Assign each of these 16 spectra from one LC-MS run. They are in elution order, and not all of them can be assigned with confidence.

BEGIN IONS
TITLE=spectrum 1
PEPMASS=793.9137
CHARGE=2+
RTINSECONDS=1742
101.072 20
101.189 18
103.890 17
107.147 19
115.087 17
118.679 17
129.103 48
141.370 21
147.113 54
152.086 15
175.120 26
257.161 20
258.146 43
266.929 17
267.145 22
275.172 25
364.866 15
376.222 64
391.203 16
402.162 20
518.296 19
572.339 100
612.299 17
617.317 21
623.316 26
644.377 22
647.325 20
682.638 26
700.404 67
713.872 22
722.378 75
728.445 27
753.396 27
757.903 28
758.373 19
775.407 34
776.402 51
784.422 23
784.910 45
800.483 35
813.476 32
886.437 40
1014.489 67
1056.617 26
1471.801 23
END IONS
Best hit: AAGSDQDKLGAPVTQK via the M+1 peak
Certainty: near certain
Mods: none
Theoretical neutral mass: 1584.8107 Da
Bonds covered: 10 of 15
From protein: Transmembrane protein (AXG93_4201s1170, A0A176WDV8)
Residues: 171-186
Residues whose order the peaks leave open: G3-D5, D7-K8, G10-A11, P12-V13
Assigned peaks: 147.113 y1; 275.172 y2; 376.222 y3; 572.339 y5; 700.404 y7; 813.476 y8; 1056.617 y10; 722.378 y14++; 757.903 y15++; 402.162 b5; 886.437 b9; 1014.489 b11; 129.103 y1-H2O; 257.161 y2-H2O; 258.146 y2-NH3; 713.872 y14-NH3++; 647.325 b14-H2O++; 115.087 a2; 784.422 precursor-H2O++; 784.910 precursor-NH3++; 101.072 imm Q

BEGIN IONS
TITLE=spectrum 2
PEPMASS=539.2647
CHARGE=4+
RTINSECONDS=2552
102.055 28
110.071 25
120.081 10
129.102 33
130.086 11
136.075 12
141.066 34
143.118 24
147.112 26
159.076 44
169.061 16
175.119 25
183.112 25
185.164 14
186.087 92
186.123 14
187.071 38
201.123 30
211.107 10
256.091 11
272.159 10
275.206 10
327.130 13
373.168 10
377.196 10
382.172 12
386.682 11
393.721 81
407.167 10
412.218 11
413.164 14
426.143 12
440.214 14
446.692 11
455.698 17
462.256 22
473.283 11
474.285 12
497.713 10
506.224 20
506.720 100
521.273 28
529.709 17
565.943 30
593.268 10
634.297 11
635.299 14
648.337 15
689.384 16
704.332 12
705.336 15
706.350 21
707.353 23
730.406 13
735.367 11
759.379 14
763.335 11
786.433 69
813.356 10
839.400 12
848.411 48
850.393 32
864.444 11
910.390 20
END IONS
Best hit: ADTGLPN(+0.98)GHVSSTEPGEEVKK via the M+1 peak
Certainty: very likely
Mods: deamidation on N7
Theoretical neutral mass: 2152.0284 Da
Bonds covered: 6 of 20
Residues whose order the peaks leave open: A1-D2, T3-L5, P6-E14, G16-V19
Assigned peaks: 147.112 y1; 275.206 y2; 689.384 y6; 786.433 y7; 393.721 y7++; 848.411 y16++; 565.943 y16+++; 187.071 b2; 129.102 y1-H2O; 130.086 y1-NH3; 839.400 y16-H2O++; 169.061 b2-H2O; 327.130 b4-H2O; 440.214 b5-H2O; 159.076 a2; 272.159 int(TGL); 407.167 int(PN(+0.98)GH); 413.164 int(EPGE); 593.268 int(PN(+0.98)GHVS); 102.055 imm E; 110.071 imm H

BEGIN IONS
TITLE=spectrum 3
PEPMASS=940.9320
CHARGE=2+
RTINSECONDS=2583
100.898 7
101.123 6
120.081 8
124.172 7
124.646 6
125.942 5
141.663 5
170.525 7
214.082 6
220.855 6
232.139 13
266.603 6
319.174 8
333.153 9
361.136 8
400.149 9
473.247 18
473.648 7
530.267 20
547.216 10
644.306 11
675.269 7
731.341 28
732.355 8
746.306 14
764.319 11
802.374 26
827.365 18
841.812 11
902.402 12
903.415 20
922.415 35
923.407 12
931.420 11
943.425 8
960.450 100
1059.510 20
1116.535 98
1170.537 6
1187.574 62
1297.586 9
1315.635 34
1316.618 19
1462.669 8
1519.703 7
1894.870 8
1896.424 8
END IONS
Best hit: GSSEGFQAGVGTASNGPGSGR via the M+1 peak
Certainty: near certain
Mods: none
Theoretical neutral mass: 1878.8456 Da
Bonds covered: 14 of 20
Residues whose order the peaks leave open: G1-E4, G5-F6, P17-G18, G20-R21
Assigned peaks: 232.139 y2; 319.174 y3; 473.247 y5; 530.267 y6; 644.306 y7; 731.341 y8; 802.374 y9; 903.415 y10; 960.450 y11; 1059.510 y12; 1116.535 y13; 1187.574 y14; 1315.635 y15; 1519.703 y17; 361.136 b4; 764.319 b8; 943.425 y11-NH3; 1170.537 y14-NH3; 214.082 b3-H2O; 400.149 b5-H2O; 547.216 b6-H2O; 675.269 b7-H2O; 746.306 b8-H2O; 902.402 b10-H2O; 931.420 precursor-H2O++; 333.153 int(GFQ); 120.081 imm F

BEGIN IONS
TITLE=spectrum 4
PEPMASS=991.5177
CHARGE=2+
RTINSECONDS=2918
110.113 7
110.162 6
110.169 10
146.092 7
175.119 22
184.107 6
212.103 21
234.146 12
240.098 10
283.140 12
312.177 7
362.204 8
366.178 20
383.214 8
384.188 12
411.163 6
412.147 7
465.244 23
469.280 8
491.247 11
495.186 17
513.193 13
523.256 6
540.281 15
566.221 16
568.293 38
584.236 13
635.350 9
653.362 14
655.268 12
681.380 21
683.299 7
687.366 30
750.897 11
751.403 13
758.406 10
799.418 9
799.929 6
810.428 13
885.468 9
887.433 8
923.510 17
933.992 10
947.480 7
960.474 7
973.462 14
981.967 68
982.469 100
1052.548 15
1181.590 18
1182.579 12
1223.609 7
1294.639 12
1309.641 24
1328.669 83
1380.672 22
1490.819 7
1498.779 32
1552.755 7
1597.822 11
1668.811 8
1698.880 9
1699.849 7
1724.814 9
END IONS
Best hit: NPATVGLPSKEEAPVEQSK via the M+1 peak
Certainty: near certain
Mods: none
Theoretical neutral mass: 1980.0164 Da
Bonds covered: 12 of 18
Residues whose order the peaks leave open: P8-E12, P14-V15, S18-K19
Assigned peaks: 234.146 y2; 362.204 y3; 491.247 y4; 687.366 y6; 758.406 y7; 1328.669 y12; 1498.779 y14; 799.418 y15++; 1698.880 y16; 885.468 y17++; 933.992 y18++; 212.103 b2; 283.140 b3; 384.188 b4; 540.281 b6; 653.362 b7; 366.178 b4-H2O; 465.244 b5-H2O; 523.256 b6-NH3; 635.350 b7-H2O; 184.107 a2

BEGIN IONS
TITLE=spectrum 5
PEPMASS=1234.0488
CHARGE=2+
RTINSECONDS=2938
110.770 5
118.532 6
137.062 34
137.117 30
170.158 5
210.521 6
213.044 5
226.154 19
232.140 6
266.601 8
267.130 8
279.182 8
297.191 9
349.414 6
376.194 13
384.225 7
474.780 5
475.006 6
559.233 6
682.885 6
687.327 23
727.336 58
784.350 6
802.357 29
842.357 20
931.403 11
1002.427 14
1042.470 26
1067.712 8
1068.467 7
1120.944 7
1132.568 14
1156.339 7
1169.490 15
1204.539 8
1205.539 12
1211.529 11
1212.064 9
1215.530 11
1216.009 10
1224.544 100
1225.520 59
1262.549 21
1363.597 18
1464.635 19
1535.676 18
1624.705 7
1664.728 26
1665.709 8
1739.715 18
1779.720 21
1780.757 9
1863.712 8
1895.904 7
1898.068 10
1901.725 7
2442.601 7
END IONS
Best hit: KPASSTDDEATTGYSIDSTYGSGR via the M+1 peak
Certainty: near certain
Mods: none
Theoretical neutral mass: 2465.0830 Da
Bonds covered: 16 of 23
From protein: Uncharacterized protein (AXG93_1998s1250, A0A176VPV7)
Residues: 161-184
Residues whose order the peaks leave open: S5-D7, S15-I16, S18-Y20, G21-S22, G23-R24
Assigned peaks: 232.140 y2; 376.194 y4; 727.336 y7; 842.357 y8; 1042.470 y10; 1205.539 y11; 1262.549 y12; 1363.597 y13; 1464.635 y14; 1535.676 y15; 1664.728 y16; 1169.490 y23++; 226.154 b2; 297.191 b3; 384.225 b4; 687.327 b7; 802.357 b8; 931.403 b9; 1002.427 b10; 1204.539 b12; 1624.705 b16; 279.182 b3-H2O; 784.350 b8-H2O; 1224.544 precursor-H2O++; 559.233 int(PASSTD)

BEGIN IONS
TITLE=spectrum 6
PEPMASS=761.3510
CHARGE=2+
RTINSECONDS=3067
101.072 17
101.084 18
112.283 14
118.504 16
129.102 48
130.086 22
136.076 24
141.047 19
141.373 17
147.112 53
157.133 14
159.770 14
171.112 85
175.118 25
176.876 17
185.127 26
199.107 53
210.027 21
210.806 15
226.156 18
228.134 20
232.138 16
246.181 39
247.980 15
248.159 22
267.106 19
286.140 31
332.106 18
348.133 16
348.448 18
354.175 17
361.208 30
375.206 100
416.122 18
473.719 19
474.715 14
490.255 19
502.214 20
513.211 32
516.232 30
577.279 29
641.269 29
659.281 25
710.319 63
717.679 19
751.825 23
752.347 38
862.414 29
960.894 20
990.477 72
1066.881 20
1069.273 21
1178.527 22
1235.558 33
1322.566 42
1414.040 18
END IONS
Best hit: TPSGGMGATPGMTPMK via the M+1 peak
Certainty: near certain
Mods: none
Theoretical neutral mass: 1519.6833 Da
Bonds covered: 8 of 15
Residues whose order the peaks leave open: G5-M6, G7-A8, T9-T13, P14-M15
Assigned peaks: 147.112 y1; 375.206 y3; 862.414 y8; 990.477 y10; 1178.527 y12; 1235.558 y13; 710.319 y15++; 199.107 b2; 286.140 b3; 659.281 b8; 129.102 y1-H2O; 130.086 y1-NH3; 513.211 b6-H2O; 641.269 b8-H2O; 171.112 a2

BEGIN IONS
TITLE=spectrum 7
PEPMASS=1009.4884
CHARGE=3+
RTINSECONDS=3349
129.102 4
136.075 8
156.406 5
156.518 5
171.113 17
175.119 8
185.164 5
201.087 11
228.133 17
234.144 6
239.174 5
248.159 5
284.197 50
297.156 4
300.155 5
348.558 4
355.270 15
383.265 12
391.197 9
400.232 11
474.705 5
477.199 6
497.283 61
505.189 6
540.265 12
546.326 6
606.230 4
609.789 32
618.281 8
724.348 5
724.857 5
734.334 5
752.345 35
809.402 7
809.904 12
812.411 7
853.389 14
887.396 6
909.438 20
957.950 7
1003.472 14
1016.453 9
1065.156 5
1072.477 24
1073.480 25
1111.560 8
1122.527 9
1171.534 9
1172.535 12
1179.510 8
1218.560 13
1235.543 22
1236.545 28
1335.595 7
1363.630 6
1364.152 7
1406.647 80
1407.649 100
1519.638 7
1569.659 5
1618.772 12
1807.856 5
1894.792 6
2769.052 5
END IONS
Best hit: EAVPSEAKGEIPAQVGEDPKAEAC(+57.02)AQESK via the M+1 peak
Certainty: very likely
Mods: carbamidomethylation on C24
Theoretical neutral mass: 3024.4346 Da
Bonds covered: 7 of 28
Residues whose order the peaks leave open: E1-A2, P4-K8, G9-I11, A13-D18, P19-E27, S28-K29
Assigned peaks: 234.144 y2; 1218.560 y11; 609.789 y11++; 909.438 y17++; 957.950 y18++; 1363.630 y26++; 201.087 b2; 300.155 b3; 812.411 b8; 1111.560 b11; 1807.856 b18; 129.102 y1-H2O; 1003.472 precursor-NH3+++

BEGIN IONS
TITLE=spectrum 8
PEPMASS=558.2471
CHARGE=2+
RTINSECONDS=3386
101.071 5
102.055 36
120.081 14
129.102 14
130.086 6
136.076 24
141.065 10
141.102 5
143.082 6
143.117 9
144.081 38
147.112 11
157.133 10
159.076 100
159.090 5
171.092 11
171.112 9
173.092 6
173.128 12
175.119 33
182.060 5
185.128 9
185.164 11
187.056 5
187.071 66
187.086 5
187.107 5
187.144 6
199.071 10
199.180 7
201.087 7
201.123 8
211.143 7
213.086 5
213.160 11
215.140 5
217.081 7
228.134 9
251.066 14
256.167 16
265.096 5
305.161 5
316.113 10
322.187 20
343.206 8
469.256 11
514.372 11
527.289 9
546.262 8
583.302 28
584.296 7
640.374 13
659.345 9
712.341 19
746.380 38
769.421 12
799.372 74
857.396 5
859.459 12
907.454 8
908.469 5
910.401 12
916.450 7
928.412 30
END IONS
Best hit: DAESENFFR via the M+1 peak
Certainty: near certain
Mods: none
Theoretical neutral mass: 1113.4727 Da
Bonds covered: 7 of 8
From protein: 1-phosphatidylinositol 4-kinase (AXG93_1433s1260, A0A176W8W1)
Residues: 250-258
Residues whose order the peaks leave open: D1-A2
Assigned peaks: 175.119 y1; 322.187 y2; 469.256 y3; 583.302 y4; 712.341 y5; 799.372 y6; 928.412 y7; 187.071 b2; 316.113 b3; 305.161 y2-NH3; 910.401 y7-H2O; 159.076 a2; 173.092 int(AE-CO); 199.071 int(ES-H2O); 201.087 int(AE); 217.081 int(ES); 102.055 imm E; 120.081 imm F

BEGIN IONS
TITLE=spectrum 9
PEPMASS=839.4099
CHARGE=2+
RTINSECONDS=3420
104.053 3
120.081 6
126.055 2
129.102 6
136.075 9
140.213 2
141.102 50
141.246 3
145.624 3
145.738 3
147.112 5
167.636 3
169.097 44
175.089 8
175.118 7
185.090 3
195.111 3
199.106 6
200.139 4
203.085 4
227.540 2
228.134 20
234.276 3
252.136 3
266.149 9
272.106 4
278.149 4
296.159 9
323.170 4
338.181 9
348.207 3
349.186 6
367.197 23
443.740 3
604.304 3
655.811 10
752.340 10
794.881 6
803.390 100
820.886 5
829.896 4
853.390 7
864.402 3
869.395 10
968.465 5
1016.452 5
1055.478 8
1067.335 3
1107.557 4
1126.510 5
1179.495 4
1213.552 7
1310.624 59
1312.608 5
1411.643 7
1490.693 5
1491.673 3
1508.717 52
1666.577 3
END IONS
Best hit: APPTPSASVSVSEEYR via the M+1 peak
Certainty: near certain
Mods: none
Theoretical neutral mass: 1675.8053 Da
Bonds covered: 8 of 15
From protein: Protein SCAI (AXG93_3242s1120, A0A176WGX8)
Residues: 2-17
Residues whose order the peaks leave open: P5-S8, S10-E14
Assigned peaks: 175.118 y1; 338.181 y2; 869.395 y7; 968.465 y8; 1310.624 y12; 655.811 y12++; 1508.717 y14; 803.390 y15++; 169.097 b2; 266.149 b3; 367.197 b4; 1490.693 y14-H2O; 794.881 y15-NH3++; 349.186 b4-H2O; 604.304 b7-H2O; 141.102 a2; 829.896 precursor-H2O++; 185.090 int(PS); 195.111 int(PP); 199.106 int(PT); 278.149 int(PPT-H2O); 296.159 int(PPT); 136.075 imm Y

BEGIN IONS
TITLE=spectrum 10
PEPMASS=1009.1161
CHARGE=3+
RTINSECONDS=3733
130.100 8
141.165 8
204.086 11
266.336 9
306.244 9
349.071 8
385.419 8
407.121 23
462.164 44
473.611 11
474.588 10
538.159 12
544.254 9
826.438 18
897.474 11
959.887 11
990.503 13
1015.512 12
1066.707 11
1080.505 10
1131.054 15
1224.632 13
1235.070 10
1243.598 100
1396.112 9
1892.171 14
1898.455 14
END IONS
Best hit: M(+15.99)SDGMPETEEYRTQEPTQAPPQISER via the M+2 peak
Certainty: toss-up
Assigned peaks: 826.438 y7; 897.474 y8; 1015.512 y17++; 1243.598 y21++; 407.121 b4; 538.159 b5; 1235.070 y21-NH3++

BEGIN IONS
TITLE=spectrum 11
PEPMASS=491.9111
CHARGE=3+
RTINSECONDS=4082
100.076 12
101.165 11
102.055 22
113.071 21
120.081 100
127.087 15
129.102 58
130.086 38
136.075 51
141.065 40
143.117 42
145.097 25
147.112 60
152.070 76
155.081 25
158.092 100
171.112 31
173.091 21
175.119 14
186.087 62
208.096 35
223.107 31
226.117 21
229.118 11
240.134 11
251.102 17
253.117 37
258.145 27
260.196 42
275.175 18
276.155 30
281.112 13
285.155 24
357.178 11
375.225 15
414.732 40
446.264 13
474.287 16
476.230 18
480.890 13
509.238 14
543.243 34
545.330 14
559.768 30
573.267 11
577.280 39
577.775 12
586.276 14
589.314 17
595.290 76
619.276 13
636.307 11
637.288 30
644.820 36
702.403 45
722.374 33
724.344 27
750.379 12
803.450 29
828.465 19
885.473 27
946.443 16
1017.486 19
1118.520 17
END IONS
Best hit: unidentified

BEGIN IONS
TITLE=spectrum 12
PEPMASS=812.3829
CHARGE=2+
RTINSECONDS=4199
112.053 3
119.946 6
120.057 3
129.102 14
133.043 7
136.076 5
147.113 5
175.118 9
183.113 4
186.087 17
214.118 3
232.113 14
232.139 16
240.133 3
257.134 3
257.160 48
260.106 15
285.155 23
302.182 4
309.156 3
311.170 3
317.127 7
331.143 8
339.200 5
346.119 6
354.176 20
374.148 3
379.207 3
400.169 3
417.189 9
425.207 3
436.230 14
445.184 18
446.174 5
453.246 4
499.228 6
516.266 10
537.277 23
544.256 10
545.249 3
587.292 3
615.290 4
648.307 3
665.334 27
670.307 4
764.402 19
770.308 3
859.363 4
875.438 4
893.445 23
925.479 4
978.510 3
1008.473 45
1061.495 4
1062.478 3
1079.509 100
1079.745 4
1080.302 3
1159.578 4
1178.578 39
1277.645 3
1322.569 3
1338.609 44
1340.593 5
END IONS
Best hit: AGGVC(+57.02)VADEVQTGFGR via the M+1 peak
Certainty: near certain
Mods: carbamidomethylation on C5
Theoretical neutral mass: 1621.7519 Da
Bonds covered: 13 of 15
From protein: alanine--glyoxylate transaminase (AXG93_3337s1000, A0A176W3M4)
Residues: 293-308
Residues whose order the peaks leave open: A1-G3
Assigned peaks: 175.118 y1; 232.139 y2; 379.207 y3; 436.230 y4; 537.277 y5; 665.334 y6; 764.402 y7; 893.445 y8; 1008.473 y9; 1079.509 y10; 1178.578 y11; 1338.609 y12; 186.087 b3; 285.155 b4; 445.184 b5; 544.256 b6; 615.290 b7; 859.363 b9; 648.307 y6-NH3; 875.438 y8-H2O; 1061.495 y10-H2O; 1062.478 y10-NH3; 257.160 a4; 417.189 a5; 587.292 a7; 214.118 int(GGV); 232.113 int(VC(+57.02)-CO); 260.106 int(VC(+57.02)); 317.127 int(GVC(+57.02)); 331.143 int(C(+57.02)VA); 374.148 int(GGVC(+57.02)); 133.043 imm C(cam)

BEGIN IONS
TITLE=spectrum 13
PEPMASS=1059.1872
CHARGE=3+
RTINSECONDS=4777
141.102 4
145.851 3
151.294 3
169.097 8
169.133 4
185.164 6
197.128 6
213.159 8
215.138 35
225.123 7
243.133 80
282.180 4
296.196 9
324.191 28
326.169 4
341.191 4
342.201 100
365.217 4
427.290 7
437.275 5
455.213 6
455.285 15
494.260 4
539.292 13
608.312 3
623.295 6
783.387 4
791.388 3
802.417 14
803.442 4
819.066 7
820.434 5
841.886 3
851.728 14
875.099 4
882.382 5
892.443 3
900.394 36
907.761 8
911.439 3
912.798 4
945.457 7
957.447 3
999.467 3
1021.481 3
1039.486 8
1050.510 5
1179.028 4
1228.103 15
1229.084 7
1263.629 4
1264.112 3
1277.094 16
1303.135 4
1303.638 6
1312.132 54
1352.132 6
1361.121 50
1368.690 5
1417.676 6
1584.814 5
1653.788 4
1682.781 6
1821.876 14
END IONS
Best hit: EIVLPAPVEESVTEPEAEKEVPPS(+79.97)PTHGK
Certainty: very likely
Mods: phosphorylation on S24
Theoretical neutral mass: 3174.5374 Da
Bonds covered: 10 of 28
From protein: Uncharacterized protein (AXG93_2381s1380, A0A176VQ56)
Residues: 2171-2199
Residues whose order the peaks leave open: E1-I2, P5-A6, P7-V8, E9-E14, P15-E20, P22-S24, P25-T26, H27-K29
Assigned peaks: 341.191 y3; 539.292 y5; 900.394 y8; 999.467 y9; 1682.781 y15; 841.886 y15++; 1179.028 y21++; 1277.094 y23++; 1361.121 y25++; 1417.676 y26++; 945.457 y26+++; 243.133 b2; 342.201 b3; 455.285 b4; 608.312 y6-H3PO4; 802.417 y8-H3PO4; 882.382 y8-H2O; 1228.103 y23-H3PO4++; 1263.629 y24-H3PO4++; 1312.132 y25-H3PO4++; 1352.132 y25-H2O++; 1368.690 y26-H3PO4++; 225.123 b2-H2O; 324.191 b3-H2O; 437.275 b4-H2O; 215.138 a2; 427.290 a4; 141.102 int(PA-CO); 169.097 int(PA); 169.133 int(PV-CO); 185.164 int(IV-CO); 197.128 int(PV); 213.159 int(IV); 282.180 int(LPA); 326.169 int(PVE); 365.217 int(PAPV); 455.213 int(PVEE); 494.260 int(PAPVE)

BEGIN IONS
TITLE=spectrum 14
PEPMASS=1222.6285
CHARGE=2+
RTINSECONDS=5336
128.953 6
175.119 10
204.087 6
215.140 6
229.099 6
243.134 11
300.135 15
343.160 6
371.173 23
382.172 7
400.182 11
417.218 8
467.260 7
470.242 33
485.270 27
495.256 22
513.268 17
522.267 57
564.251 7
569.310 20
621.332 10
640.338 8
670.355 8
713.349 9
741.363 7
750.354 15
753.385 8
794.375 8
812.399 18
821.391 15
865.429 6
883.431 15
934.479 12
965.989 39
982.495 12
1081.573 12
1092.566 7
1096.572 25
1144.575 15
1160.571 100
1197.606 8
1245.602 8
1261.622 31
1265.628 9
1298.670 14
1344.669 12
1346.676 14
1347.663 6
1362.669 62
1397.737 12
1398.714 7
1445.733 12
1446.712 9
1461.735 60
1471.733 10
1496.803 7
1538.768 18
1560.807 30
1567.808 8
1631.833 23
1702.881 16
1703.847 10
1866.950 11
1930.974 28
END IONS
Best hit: GIGN(+0.98)GLPMAAVVTTPEIASVM(+15.99)NQR via the M+1 peak
Certainty: very likely
Mods: deamidation on N4 and oxidation on M21
Theoretical neutral mass: 2442.2247 Da
Bonds covered: 16 of 23
From protein: alanine--glyoxylate transaminase (AXG93_3337s1000, A0A176W3M4)
Residues: 331-354
Residues whose order the peaks leave open: G1-N4, P7-M8, P15-E16, S19-V20, N22-Q23
Assigned peaks: 175.119 y1; 417.218 y3; 564.251 y4; 750.354 y6; 821.391 y7; 934.479 y8; 1160.571 y10; 1261.622 y11; 1362.669 y12; 1461.735 y13; 1560.807 y14; 1631.833 y15; 1702.881 y16; 1930.974 y18; 965.989 y18++; 343.160 b4; 400.182 b5; 513.268 b6; 741.363 b8; 812.399 b9; 883.431 b10; 982.495 b11; 1081.573 b12; 1096.572 y10-CH4SO; 1298.670 y12-CH4SO; 1344.669 y12-H2O; 1397.737 y13-CH4SO; 1496.803 y14-CH4SO; 382.172 b5-H2O; 495.256 b6-H2O; 794.375 b9-H2O; 865.429 b10-H2O; 485.270 a6; 215.140 int(EI-CO); 229.099 int(PM); 243.134 int(EI); 300.135 int(PMA); 371.173 int(PMAA); 470.242 int(PMAAV); 569.310 int(PMAAVV)

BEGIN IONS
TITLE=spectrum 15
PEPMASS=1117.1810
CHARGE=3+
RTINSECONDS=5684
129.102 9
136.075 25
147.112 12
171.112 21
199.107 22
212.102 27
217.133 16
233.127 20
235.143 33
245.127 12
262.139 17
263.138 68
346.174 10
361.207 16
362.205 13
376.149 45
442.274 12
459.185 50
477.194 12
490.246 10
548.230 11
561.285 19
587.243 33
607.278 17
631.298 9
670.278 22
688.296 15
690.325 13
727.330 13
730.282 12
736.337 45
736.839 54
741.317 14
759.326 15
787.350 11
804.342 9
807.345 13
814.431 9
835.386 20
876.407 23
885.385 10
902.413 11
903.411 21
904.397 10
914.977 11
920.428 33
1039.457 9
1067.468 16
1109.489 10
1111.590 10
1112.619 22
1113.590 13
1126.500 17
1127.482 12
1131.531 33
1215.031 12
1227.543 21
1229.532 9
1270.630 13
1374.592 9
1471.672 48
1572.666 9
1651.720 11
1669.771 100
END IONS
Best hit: VYVTNDDLPNPYDTAPTPFTSYWEAEVDK via the M+2 peak
Certainty: very likely
Could also be: VYVTNDDLPN(+0.98)PYDTAPTPFTSYWEAEVDK via the M+1 peak, long shot
The extra dalton could be deamidation or an isotope peak.
Mods: none
Theoretical neutral mass: 3346.5194 Da
Bonds covered: 17 of 28
From protein: Spherulation-specific family 4 (AXG93_1864s1480, A0A176WPH7)
Residues: 247-275
Residues whose order the peaks leave open: V1-Y2, T4-D7, P9-N10, P11-A15, P16-T17, P18-F19
Assigned peaks for the leading candidate: 147.112 y1; 262.139 y2; 361.207 y3; 490.246 y4; 561.285 y5; 690.325 y6; 876.407 y7; 1039.457 y8; 1126.500 y9; 1227.543 y10; 1471.672 y12; 736.337 y12++; 1669.771 y14; 835.386 y14++; 263.138 b2; 362.205 b3; 807.345 b7; 920.428 b8; 1131.531 b10; 129.102 y1-H2O; 1109.489 y9-NH3; 727.330 y12-H2O++; 245.127 b2-H2O; 902.413 b8-H2O; 903.411 b8-NH3; 235.143 a2; 171.112 int(PT-CO); 199.107 int(PT); 212.102 int(PN); 346.174 int(TPF); 376.149 int(PYD); 477.194 int(PYDT); 548.230 int(PYDTA); 587.243 int(PNPYD); 136.075 imm Y; 736.839 y12++ M+1

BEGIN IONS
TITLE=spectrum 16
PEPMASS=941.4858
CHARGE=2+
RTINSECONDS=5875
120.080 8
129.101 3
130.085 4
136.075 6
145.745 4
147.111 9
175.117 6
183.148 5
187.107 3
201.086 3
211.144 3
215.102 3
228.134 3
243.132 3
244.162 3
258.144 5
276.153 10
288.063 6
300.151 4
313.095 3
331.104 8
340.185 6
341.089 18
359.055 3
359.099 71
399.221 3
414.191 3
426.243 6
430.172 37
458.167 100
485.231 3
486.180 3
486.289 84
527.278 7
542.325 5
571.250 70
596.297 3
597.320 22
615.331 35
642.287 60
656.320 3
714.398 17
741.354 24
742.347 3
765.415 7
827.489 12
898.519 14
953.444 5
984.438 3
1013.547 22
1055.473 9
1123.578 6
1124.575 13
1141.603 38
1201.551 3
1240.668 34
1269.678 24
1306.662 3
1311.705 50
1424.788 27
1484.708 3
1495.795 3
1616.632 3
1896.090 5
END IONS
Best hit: C(+39.99)GSAVLAVQDALVEPLEK
Certainty: likely
Assigned peaks: 147.111 y1; 276.153 y2; 486.289 y4; 615.331 y5; 714.398 y6; 827.489 y7; 898.519 y8; 1013.547 y9; 1141.603 y10; 1240.668 y11; 1311.705 y12; 1424.788 y13; 288.063 b3; 359.099 b4; 458.167 b5; 571.250 b6; 642.287 b7; 741.354 b8; 984.438 b10; 1055.473 b11; 129.101 y1-H2O; 130.085 y1-NH3; 258.144 y2-H2O; 597.320 y5-H2O; 1124.575 y10-NH3; 341.089 b4-H2O; 331.104 a4; 430.172 a5; 183.148 int(PL-CO); 211.144 int(PL); 228.134 int(VQ); 243.132 int(LE); 300.151 int(DAL); 340.185 int(EPL); 399.221 int(DALV)

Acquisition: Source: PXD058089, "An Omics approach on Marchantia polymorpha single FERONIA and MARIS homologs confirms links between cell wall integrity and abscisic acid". The sample was sourced from Marchantia polymorpha. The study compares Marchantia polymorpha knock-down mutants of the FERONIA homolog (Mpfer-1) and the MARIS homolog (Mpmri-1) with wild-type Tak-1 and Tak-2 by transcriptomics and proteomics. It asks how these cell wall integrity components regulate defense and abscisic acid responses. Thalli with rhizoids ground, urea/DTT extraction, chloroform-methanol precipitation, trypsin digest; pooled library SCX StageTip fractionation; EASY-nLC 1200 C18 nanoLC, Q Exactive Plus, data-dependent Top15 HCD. The sample: run type: fraction series; material: thallus with rhizoids; pooled conditions: Tak-1, Tak-2, Mpfer-1, Mpmri-1; extract: strong cation exchange fractionation; fraction: SCX fraction 5. Proteins were proteolysed with trypsin. Data were collected with HCD fragmentation on Q Exactive Plus.